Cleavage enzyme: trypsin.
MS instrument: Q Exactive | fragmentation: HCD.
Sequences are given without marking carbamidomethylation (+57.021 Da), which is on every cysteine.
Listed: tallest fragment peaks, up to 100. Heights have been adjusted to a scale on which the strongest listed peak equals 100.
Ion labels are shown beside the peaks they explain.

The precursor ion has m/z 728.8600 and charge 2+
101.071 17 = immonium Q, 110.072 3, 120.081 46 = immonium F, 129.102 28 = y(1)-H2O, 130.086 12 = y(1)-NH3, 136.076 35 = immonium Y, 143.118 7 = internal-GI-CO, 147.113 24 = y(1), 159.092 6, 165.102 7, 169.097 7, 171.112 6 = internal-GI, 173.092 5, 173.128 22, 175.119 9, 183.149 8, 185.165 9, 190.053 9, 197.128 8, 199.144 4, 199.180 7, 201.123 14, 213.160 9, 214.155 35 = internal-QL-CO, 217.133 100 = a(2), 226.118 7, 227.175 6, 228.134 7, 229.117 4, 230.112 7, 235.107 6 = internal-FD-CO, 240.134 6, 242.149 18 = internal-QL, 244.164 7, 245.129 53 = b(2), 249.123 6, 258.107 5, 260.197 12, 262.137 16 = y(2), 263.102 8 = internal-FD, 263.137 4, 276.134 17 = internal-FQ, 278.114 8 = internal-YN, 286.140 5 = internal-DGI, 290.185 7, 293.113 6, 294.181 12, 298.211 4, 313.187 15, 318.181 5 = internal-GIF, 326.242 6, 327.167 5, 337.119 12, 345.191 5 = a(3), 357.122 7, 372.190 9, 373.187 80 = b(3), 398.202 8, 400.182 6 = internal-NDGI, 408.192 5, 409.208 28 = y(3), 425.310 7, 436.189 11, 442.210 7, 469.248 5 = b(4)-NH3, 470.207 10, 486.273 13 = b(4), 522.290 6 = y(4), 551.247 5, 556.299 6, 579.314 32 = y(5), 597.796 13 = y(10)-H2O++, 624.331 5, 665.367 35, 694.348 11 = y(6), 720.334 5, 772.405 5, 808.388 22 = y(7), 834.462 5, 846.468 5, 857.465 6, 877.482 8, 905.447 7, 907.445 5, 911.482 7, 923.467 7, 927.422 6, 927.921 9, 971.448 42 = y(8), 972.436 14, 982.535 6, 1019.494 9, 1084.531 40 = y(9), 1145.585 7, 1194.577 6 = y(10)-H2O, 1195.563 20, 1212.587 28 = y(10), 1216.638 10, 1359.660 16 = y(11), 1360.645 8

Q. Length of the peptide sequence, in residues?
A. Length: 12 residues.

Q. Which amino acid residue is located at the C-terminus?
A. Lysine, K.

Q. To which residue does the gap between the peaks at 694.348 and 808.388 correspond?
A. Measured gap 114.040 versus residue mass 114.043: a match to asparagine (N).

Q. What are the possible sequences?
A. PFQLYNDGIFDK
Chance of being right: 99%
Other contenders: -

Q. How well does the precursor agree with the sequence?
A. Theoretical m/z 728.8590; mass error +1.4 ppm.